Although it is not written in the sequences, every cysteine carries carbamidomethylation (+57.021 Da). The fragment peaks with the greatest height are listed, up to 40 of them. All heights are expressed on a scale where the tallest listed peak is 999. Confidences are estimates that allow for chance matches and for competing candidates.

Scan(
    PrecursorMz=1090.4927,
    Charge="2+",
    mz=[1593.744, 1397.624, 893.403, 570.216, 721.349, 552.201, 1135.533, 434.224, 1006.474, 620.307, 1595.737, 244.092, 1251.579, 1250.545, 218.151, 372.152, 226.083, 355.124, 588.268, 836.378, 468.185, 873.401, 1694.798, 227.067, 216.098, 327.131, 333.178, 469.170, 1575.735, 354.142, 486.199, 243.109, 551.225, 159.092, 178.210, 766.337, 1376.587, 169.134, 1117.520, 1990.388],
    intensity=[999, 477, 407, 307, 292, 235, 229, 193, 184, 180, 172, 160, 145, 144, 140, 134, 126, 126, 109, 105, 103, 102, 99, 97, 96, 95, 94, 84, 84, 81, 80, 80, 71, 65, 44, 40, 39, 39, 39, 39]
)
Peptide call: QDQNTPVFDELGDTWTDAK
Estimated probability: 0.99
Formula: C94H138N24O36
Theoretical neutral mass: 2178.9706 Da
Intensity explained: 85%
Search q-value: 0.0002
Protein: Uncharacterized protein DDB_G0286299-like (LOC113496811, A0A7E5VV10)
Species: Trichoplusia ni
Neutral mass: 2178.971 Da
Labelled peaks: 159.092 -> imm W, 216.098 -> a2, 218.151 -> y2, 226.083 -> b2-H2O, 227.067 -> b2-NH3, 243.109 -> int. QN, 244.092 -> b2, 333.178 -> y3, 354.142 -> b3-H2O, 355.124 -> b3-NH3, 372.152 -> b3, 434.224 -> y4, 468.185 -> b4-H2O, 469.170 -> b4-NH3, 486.199 -> b4, 570.216 -> b5-NH3, 588.268 -> int. PVFDE, 620.307 -> y5, 721.349 -> y6, 766.337 -> b7-NH3, 836.378 -> y7, 893.403 -> y8, 1006.474 -> y9, 1117.520 -> y10-H2O, 1135.533 -> y10, 1250.545 -> y11, 1397.624 -> y12, 1575.735 -> y14-H2O, 1593.744 -> y14, 1694.798 -> y15

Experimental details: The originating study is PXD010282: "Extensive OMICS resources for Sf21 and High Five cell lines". Organisms in this study: Spodoptera frugiperda and Trichoplusia ni. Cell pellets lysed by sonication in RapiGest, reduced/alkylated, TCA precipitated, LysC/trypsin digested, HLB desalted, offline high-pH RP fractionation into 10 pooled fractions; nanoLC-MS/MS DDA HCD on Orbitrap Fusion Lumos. Experimental condition: strain: High Five; material: cells; extract: tryptic peptides, high pH reversed-phase prefractionated; method: MaxQuant Andromeda peak list, HCD FTMS. Proteins were proteolysed with trypsin. The peak lists were processed by MaxQuant, which moves fragments of known charge to their 1+ m/z.